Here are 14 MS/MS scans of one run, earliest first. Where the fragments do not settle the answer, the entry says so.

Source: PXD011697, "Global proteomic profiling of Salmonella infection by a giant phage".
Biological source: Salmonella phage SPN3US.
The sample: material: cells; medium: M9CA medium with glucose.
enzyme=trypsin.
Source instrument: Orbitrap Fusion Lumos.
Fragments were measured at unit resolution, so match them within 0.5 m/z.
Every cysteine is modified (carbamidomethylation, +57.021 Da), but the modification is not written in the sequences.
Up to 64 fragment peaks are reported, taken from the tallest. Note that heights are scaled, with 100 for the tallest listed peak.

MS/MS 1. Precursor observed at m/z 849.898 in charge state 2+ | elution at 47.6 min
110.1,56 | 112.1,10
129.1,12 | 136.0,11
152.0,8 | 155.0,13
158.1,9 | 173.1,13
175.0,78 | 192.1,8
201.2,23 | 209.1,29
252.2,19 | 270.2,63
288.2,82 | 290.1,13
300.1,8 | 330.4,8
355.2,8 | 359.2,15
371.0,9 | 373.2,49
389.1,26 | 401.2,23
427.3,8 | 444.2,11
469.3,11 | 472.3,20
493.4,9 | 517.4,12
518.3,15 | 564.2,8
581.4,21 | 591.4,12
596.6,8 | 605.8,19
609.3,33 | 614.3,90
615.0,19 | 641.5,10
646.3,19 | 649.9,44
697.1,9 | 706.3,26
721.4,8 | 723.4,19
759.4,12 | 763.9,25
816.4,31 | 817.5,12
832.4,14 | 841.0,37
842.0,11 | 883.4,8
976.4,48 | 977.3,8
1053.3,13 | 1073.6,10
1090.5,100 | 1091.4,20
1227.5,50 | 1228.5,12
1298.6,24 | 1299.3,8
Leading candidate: ATDIAHNCGLQQ[Deamidated]VDR - 0.80; alternatively ATDIAHNCGLQ[Deamidated]QVDR - 0.20
Fragment assignments (first sequence): y9+ (1090.5); y10++ (614.3); b3+ (288.2); y1+ (175.0); b3-H2O+ (270.2); imm H (110.1); y10+ (1227.5); a4+ (373.2); y8+ (976.4); y11++ (649.9); precursor-H2O++ (841.0); b6+ (609.3); y7+ (816.4); y3+ (389.1); b7-NH3+ or y12++ (706.3); y13++ (763.9); y11+ (1298.6); b4+ (401.2); a6+ (581.4); b5+ (472.3); y9+ isotope (1091.4); b7+ (723.4); y5+ (646.3); y4+ (518.3); y2+ (290.1); b10+ (1053.3); b2-H2O+ (155.0); b2+ (173.1); y7+ isotope (817.5); y10+ isotope (1228.5); y6+ (759.4); b11++ or b6-H2O+ (591.4); a5+ (444.2); y1-NH3+ (158.1); y8+ isotope (977.3); b8+ (883.4)

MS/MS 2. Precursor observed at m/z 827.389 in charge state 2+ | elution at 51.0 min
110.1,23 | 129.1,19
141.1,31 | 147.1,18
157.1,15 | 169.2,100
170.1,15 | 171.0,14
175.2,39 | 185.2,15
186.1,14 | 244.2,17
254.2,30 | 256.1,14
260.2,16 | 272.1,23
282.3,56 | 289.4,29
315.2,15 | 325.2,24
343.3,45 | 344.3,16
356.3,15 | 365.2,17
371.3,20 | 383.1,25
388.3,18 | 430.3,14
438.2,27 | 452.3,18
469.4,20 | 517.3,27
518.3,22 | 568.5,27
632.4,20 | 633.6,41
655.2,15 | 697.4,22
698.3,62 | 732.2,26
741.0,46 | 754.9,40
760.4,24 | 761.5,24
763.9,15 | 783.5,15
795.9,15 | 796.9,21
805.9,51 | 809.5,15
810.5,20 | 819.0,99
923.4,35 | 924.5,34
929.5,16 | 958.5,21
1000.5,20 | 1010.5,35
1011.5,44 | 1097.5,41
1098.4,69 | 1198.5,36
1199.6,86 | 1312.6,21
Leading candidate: SSPALTSSYQN[Deamidated]EVGGR - 0.90; alternatively SSPALTSSYQ[Deamidated]NEVGGR - 0.05
PTMs: deamidation on N11
Monoisotopic mass: 1652.7642 Da
Intensity explained: 29%
Protein match: Putative tail sheath protein (SPN3US_0256, G5DEZ9)
Fragment assignments (first sequence): b4+ (343.3); y10+ (1097.5); y1+ or b2+ (175.2); y11+ (1198.5); y9+ (1010.5); y8+ (923.4); b3-H2O+ (254.2); y3+ (289.4); y5+ (517.3); b5-H2O+ (438.2); b4-H2O+ (325.2); y7+ (760.4); b3+ (272.1); y4-NH3+ (371.3); y6+ (632.4); a2+ (147.1); y4+ (388.3); a3+ (244.2); a4+ (315.2); b2-H2O+ or y1-H2O+ (157.1)

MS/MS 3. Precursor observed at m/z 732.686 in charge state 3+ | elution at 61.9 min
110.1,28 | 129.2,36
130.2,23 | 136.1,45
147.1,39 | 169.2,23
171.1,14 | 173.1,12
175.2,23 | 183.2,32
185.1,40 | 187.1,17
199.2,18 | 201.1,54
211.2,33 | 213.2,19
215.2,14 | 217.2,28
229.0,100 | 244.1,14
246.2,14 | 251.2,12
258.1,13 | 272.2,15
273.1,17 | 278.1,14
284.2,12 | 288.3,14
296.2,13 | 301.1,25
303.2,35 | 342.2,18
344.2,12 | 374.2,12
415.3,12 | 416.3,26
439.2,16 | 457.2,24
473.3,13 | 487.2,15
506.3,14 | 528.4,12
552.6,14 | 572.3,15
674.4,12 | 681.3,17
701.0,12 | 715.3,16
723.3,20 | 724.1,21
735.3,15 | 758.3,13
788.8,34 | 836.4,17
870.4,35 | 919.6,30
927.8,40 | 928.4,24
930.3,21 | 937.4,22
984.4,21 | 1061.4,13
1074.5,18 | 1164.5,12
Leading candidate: [Acetyl]-ADIDYNTSEAHTTYGVIGVK - 0.85
PTMs: acetylation on the N-terminus
Monoisotopic mass: 2195.0382 Da
Intensity explained: 48%
Fragment assignments: b2+ (229.0); a2+ (201.1); imm Y (136.1); y17++ (927.8); y1+ (147.1); y1-H2O+ (129.2); y3+ (303.2); y16++ (870.4); y15++ (788.8); imm H (110.1); y4+ (416.3); b4+ (457.2); y9+ (937.4); y18++ (984.4); y10+ (1074.5); b3+ (342.2); y8+ (836.4); y13++ or b12++ (681.3); b4-H2O+ (439.2); y6+ (572.3); y7+ (735.3); y2+ (246.2); y5++ (258.1)

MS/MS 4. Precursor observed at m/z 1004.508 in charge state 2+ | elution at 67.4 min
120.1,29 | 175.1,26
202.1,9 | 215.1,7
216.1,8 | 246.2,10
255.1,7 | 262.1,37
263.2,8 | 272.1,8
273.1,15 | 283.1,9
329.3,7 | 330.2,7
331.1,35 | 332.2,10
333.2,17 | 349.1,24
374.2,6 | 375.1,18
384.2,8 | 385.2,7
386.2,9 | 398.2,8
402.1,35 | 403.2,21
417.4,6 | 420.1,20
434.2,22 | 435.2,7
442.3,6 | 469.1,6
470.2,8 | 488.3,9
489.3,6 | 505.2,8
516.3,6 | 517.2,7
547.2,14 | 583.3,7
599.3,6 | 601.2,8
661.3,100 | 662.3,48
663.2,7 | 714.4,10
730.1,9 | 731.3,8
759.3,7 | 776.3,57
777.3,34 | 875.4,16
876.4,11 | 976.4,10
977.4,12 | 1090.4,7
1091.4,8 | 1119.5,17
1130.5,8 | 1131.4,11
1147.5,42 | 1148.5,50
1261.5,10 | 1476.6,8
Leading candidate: FNSAITNLGNTVNN[Deamidated]LTSAR - 0.70; alternatively FNSAITNLGNTVN[Deamidated]NLTSAR - 0.30
Fragment assignments (first sequence): y7+ (776.3); y11+ (1147.5); b2+ (262.1); b3-H2O+ (331.1); b4-H2O+ (402.1); y7+ isotope (777.3); y1+ (175.1); b3+ (349.1); y4+ (434.2); b4+ (420.1); y3+ (333.2); y8+ (875.4); y5+ (547.2); y8+ isotope (876.4); y2+ (246.2); y9+ (976.4); a5+ (505.2); y11-NH3+ (1130.5); y4+ isotope (435.2); y10+ (1090.4); y7-NH3+ (759.3); b5-NH3+ (516.3)

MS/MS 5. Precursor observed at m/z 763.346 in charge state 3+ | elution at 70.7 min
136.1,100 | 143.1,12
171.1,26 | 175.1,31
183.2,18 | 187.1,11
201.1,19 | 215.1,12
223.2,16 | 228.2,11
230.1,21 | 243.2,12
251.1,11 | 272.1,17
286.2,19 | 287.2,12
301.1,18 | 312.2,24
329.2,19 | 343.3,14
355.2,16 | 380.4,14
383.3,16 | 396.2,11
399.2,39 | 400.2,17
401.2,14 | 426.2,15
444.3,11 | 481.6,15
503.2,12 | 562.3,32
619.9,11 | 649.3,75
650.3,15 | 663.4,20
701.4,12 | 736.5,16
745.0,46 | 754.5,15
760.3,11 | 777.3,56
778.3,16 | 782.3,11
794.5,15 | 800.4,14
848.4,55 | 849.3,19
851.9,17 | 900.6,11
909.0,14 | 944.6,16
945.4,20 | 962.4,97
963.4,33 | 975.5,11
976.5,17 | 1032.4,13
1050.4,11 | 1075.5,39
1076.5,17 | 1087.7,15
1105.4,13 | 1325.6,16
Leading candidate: LGDN[Deamidated]ANDVYSYLNAQSYSHR - 0.85; alternatively LGDNAN[Deamidated]DVYSYLNAQSYSHR - 0.10
PTMs: deamidation on N4
Monoisotopic mass: 2287.0142 Da
Intensity explained: 64%
Protein match: Uncharacterized protein (SPN3US_0022, G5DEB5)
Fragment assignments (first sequence): imm Y (136.1); y8+ (962.4); y5+ (649.3); y6+ (777.3); y7+ (848.4); y12++ (745.0); y9+ (1075.5); y3+ (399.2); y4+ (562.3); y1+ (175.1); b2+ (171.1); y2+ (312.2); y11++ (663.4); b3+ (286.2); y7+ isotope (849.3); y9+ isotope (1076.5); y14++ (851.9); y11+ (1325.6); y6+ isotope (778.3); y16++ (944.6); y13++ (794.5); y5+ isotope (650.3); y15++ (909.0); b8+ (800.4); b10-H2O+ (1032.4); a2+ (143.1); b7+ (701.4); b10+ (1050.4); y6-NH3+ (760.3); y10++ (619.9); b8-H2O+ (782.3)

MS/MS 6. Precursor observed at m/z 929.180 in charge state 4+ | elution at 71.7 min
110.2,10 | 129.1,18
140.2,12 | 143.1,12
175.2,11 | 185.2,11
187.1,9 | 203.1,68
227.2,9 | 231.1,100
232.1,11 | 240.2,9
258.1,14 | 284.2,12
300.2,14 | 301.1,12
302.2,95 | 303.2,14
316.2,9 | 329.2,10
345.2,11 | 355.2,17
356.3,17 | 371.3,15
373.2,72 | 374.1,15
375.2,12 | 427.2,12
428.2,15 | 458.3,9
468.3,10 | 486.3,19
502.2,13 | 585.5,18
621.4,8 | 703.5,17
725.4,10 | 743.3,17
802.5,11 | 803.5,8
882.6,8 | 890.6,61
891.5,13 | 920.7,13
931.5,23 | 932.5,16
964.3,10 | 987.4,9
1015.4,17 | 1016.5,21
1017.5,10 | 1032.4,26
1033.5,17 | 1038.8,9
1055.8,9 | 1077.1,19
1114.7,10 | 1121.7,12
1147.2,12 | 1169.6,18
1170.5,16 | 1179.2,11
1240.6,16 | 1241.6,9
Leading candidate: TEAAIDAADEKIEN[Deamidated]GEEM[Oxidation]PEEAIAHTEVAQESIR - 0.90
PTMs: deamidation on N14 and oxidation on M18
Monoisotopic mass: 3712.6898 Da
Intensity explained: 71%
Protein match: Uncharacterized protein (SPN3US_0053, G5DEE6)
Fragment assignments: b2+ (231.1); b3+ (302.2); b4+ (373.2); a2+ (203.1); y16++ (890.6); y9+ (1032.4); y8+ (931.5); b19++ (1016.5); b5+ (486.3); y29+++ (1077.1); y10+ (1169.6); y10++ (585.5); b8+ (743.3); y9+ isotope (1033.5); b4-H2O+ (355.2); y6+ (703.5); y11+ (1240.6); y8+ isotope (932.5); y10+ isotope (1170.5); b4+ isotope (374.1); y20++ (1121.7); y3+ (375.2); b3-H2O+ (284.2); y21++ (1179.2); a4+ (345.2); y1+ (175.2); y7+ (802.5); b5-H2O+ (468.3); imm H (110.2); y17++ (964.3); b8-H2O+ (725.4); y11+ isotope (1241.6); y28+++ (1038.8); b10+ (987.4); a5+ (458.3)

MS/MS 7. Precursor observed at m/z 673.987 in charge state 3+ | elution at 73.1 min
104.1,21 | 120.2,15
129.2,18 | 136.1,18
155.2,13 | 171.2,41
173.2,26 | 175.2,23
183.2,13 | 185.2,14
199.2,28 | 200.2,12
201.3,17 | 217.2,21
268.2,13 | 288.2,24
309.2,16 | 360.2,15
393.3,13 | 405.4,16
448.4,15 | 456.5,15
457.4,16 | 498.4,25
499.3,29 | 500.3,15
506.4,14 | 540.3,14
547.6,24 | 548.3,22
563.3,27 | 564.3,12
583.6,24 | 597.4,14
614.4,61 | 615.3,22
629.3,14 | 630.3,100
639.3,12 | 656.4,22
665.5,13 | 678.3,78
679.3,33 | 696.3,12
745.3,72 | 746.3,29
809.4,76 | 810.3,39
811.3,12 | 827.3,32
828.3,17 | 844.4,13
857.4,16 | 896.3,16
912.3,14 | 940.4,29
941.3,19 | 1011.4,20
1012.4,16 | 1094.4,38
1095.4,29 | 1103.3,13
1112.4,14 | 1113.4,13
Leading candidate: VVGDHMGMLATVMN[Deamidated]GLAM[Oxidation]R - 0.95
PTMs: deamidation on N14 and oxidation on M18
Monoisotopic mass: 2018.9410 Da
Intensity explained: 36%
Fragment assignments: y6+ (678.3); y7+ (809.4); a2+ (171.2); y7+ isotope (810.3); y6+ isotope (679.3); b8+ (827.3); b9+ (940.4); b2+ (199.2); y5+ (563.3); y1+ (175.2); imm M (104.1); b9+ isotope (941.3); b8+ isotope (828.3); y7++ or b8-H2O++ (405.4); y11++ or b12-H2O++ (597.4); y4+ or b10++ (506.4); y3+ (393.3); y5+ isotope (564.3); b7+ (696.3); b6+ (639.3)

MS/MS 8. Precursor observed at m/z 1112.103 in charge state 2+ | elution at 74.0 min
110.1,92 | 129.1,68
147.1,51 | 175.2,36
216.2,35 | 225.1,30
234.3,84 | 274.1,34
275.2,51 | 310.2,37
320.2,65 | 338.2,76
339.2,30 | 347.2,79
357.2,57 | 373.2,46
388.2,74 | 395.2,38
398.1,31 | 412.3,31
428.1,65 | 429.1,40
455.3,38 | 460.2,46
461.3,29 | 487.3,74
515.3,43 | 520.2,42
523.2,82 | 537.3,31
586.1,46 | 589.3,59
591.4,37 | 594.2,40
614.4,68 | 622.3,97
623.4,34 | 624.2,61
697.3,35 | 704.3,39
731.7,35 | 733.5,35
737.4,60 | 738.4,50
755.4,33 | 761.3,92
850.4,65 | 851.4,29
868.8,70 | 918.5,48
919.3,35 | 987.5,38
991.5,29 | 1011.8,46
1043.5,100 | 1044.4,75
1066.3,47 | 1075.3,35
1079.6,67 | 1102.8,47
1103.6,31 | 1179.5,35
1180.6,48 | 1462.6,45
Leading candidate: KLN[Deamidated]SAVFPSAQGGPLMHVIAGK - 0.98
PTMs: deamidation on N3
Monoisotopic mass: 2222.1882 Da
Intensity explained: 31%
Fragment assignments: imm H (110.1); b7+ (761.3); y5+ (487.3); y4+ (388.2); y1-H2O+ (129.1); b6+ (614.4); y11+ (1079.6); y6+ (624.2); y7-H2O+ (737.4); b3+ (357.2); y1+ (147.1); y3+ (275.2); y15+ (1462.6); b5+ (515.3); y7+ (755.4); b2-NH3+ (225.1); y20++ (991.5)

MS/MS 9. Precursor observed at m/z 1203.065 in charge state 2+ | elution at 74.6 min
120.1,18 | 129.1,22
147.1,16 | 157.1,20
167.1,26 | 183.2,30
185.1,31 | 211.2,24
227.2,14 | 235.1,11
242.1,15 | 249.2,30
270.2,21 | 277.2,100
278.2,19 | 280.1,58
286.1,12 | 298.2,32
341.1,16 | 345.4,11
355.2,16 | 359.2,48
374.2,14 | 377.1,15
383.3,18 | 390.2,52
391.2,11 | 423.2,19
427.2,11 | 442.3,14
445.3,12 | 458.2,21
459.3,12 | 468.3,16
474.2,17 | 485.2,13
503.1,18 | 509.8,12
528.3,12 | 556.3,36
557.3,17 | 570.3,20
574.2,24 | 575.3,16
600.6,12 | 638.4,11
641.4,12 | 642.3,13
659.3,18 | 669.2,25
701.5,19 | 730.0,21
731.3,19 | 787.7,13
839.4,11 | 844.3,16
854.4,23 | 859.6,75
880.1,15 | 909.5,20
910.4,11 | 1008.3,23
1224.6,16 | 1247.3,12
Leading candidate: FELPSIPENCGHNAHMFYIK via the M+1 peak - 0.90
PTMs: only the fixed ones
Monoisotopic mass: 2403.1140 Da
Intensity explained: 37%
Fragment assignments: b2+ (277.2); y14++ (859.6); b3+ (390.2); b5-H2O+ (556.3); a2+ (249.2); b5+ (574.2); y1-H2O+ (129.1); y4+ (570.3); y7+ (909.5); y3+ (423.2); y5+ (701.5); a6+ (659.3); b5-H2O+ isotope (557.3); y1+ (147.1); y2-H2O+ (242.1); y7+ isotope (910.4); b3+ isotope (391.2)

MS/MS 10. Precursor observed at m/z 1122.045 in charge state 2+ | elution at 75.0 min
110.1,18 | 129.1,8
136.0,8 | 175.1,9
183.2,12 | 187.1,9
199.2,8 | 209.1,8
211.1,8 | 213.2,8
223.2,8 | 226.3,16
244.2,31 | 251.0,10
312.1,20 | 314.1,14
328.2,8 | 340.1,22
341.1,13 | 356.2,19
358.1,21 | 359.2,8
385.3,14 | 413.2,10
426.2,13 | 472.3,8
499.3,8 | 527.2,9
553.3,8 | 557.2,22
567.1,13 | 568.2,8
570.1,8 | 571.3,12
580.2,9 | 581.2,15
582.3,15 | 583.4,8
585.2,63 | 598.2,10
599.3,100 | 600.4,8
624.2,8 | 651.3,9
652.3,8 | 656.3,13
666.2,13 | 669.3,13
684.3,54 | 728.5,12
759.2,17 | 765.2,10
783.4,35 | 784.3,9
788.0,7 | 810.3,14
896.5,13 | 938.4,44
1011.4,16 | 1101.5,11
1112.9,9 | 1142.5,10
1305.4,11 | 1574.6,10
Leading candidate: [Acetyl]-GQYGHVVIDMYPLEPGSNPK - 0.80
Fragment assignments: y6+ (599.3); b5+ (585.2); b6+ (684.3); y9+ (938.4); b7+ (783.4); y2+ (244.2); y3-H2O+ (340.1); a5+ (557.2); y3+ (358.1); imm H (110.1); b9+ (1011.4); y6-NH3+ (582.3); y6-H2O+ (581.2); a6+ (656.3); b8+ (896.5); b6-H2O+ (666.2); b5-H2O+ (567.1); y7+ (728.5); y10+ (1101.5); b11+ (1305.4); b10+ (1142.5); precursor-H2O++ (1112.9); b7+ isotope (784.3); y6+ isotope (600.4); imm Y (136.0); b2-NH3+ (211.1); y1-H2O+ (129.1)

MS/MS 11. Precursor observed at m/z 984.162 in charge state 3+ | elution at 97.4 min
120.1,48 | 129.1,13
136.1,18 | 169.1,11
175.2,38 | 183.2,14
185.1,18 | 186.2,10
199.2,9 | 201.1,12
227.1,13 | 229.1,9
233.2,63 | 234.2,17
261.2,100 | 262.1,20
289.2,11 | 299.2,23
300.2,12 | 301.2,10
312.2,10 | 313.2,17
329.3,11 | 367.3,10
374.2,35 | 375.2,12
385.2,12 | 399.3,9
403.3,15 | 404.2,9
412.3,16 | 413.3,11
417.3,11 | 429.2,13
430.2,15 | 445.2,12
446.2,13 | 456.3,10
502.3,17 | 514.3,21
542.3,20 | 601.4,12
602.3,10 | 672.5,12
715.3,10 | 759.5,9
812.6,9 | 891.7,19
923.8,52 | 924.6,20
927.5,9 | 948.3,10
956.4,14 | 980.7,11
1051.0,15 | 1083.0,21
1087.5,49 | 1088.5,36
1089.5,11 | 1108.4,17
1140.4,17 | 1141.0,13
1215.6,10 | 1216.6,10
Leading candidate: FLLANLNGFN[Deamidated]PATDM[Oxidation]VKPEEMVVLDR - 0.25; alternatively FLLANLN[Deamidated]GFNPATDM[Oxidation]VKPEEMVVLDR - 0.15
Fragment assignments (first sequence): b2+ (261.2); a2+ (233.2); y16++ (923.8); y9+ (1087.5); imm F (120.1); y1+ (175.2); y9+ isotope (1088.5); b3+ (374.2); y19++ (1083.0); y4+ (502.3); y20++ (1140.4); y3+ (403.3); y3-H2O+ (385.2); b3+ isotope (375.2); y5+ (601.4); b6+ (672.5); b4+ (445.2); a4+ (417.3); y10+ (1215.6)

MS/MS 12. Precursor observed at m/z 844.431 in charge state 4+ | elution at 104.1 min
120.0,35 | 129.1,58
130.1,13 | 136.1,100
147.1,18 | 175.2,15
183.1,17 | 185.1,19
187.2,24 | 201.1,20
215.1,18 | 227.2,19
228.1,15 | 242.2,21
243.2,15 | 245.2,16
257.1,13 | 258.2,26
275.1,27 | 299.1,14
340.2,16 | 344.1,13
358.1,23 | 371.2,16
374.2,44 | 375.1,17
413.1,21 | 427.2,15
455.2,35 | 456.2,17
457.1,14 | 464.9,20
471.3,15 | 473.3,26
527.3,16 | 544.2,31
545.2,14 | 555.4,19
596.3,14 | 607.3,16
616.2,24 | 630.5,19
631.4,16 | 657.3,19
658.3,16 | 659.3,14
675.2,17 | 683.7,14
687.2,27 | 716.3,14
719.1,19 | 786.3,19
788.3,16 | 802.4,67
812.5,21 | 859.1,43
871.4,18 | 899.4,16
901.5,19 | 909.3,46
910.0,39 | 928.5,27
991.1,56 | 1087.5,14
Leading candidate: LKETTNNGQ[Deamidated]EDYYTITELFNKDVLAVVQK - 0.40; alternatively LKETTNN[Deamidated]GQEDYYTITELFNKDVLAVVQK - 0.30
Fragment assignments (first sequence): imm Y (136.1); y14++ (802.4); y1-H2O+ (129.1); y17++ (991.1); y16++ (909.3); y3+ (374.2); y15++ (859.1); imm F (120.0); b4-NH3+ or y4-H2O+ (455.2); y5+ (544.2); b6+ (687.2); y2+ (275.1); y4+ (473.3); b11++ (616.2); b2+ (242.2); y6+ (657.3); y1+ (147.1); y8+ (871.4); y5-NH3+ (527.3); b3+ (371.2); y5+ isotope (545.2); b6++ (344.1); y2-H2O+ (257.1)

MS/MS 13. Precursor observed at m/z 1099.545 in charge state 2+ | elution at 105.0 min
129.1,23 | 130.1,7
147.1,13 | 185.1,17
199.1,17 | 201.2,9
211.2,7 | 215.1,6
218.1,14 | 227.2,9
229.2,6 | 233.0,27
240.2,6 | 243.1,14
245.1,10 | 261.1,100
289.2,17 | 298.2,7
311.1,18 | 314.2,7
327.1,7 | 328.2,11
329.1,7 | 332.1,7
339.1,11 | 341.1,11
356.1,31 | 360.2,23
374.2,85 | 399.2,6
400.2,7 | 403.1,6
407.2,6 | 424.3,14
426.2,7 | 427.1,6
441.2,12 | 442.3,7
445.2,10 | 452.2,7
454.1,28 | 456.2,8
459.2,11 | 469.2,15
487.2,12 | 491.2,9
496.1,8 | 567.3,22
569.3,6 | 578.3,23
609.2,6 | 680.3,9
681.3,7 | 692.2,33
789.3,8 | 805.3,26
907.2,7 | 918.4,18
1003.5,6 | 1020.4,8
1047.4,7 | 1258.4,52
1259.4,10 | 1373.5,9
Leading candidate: EMLIAD[Dehydrated]GIDPNELLNSMAAAK - 0.75; alternatively EMLIADGID[Dehydrated]PNELLNSMAAAK - 0.10
Fragment assignments (first sequence): b2+ (261.1); b3+ (374.2); y12+ (1258.4); y7+ (692.2); b3-H2O+ (356.1); a2+ (233.0); y8+ (805.3); y6+ (578.3); y4+ (360.2); y1-H2O+ (129.1); y9+ (918.4); y3+ (289.2); b4-H2O+ (469.2); b2-H2O+ (243.1); y2+ (218.1); y1+ (147.1); b4+ (487.2); a4+ (459.2); y12+ isotope (1259.4); y13+ (1373.5); y2-NH3+ (201.2); y5+ (491.2); b10-NH3+ (1020.4)

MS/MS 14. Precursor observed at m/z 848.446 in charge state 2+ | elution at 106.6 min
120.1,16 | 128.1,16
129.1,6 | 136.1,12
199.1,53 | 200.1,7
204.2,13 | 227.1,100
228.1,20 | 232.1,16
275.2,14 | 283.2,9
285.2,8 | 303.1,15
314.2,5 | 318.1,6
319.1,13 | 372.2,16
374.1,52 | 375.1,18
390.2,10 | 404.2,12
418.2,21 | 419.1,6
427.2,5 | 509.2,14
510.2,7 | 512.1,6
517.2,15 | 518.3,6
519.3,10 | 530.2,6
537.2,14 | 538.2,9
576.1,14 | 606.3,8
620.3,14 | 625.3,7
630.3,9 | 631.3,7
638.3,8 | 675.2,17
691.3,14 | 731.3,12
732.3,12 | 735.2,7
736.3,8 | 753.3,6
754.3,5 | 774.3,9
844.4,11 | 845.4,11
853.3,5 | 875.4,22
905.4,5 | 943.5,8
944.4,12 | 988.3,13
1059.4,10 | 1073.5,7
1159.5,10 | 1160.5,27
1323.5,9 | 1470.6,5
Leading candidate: [Delta:H(2)C(2)]-AEFYSEVLTLVVDGK - 0.60; alternatively [Delta:H(2)C(2)]-AEFYSEVLTIVVDGK - 0.30
Fragment assignments (first sequence): b2+ (227.1); a2+ (199.1); b3+ (374.1); y4+ (418.2); b3+ isotope (375.1); imm F (120.1); y5+ (517.2); a4+ (509.2); b4+ (537.2); y3+ (319.1); y2+ (204.2); y7+ (731.3); imm Y (136.1); y8+ (844.4); b4-H2O+ (519.3); y11+ (1159.5); y6+ (630.3); b5-H2O+ (606.3); y9+ (943.5); b6-NH3+ (736.3); b6-H2O+ (735.2); y5+ isotope (518.3); y4+ isotope (419.1); b6+ (753.3)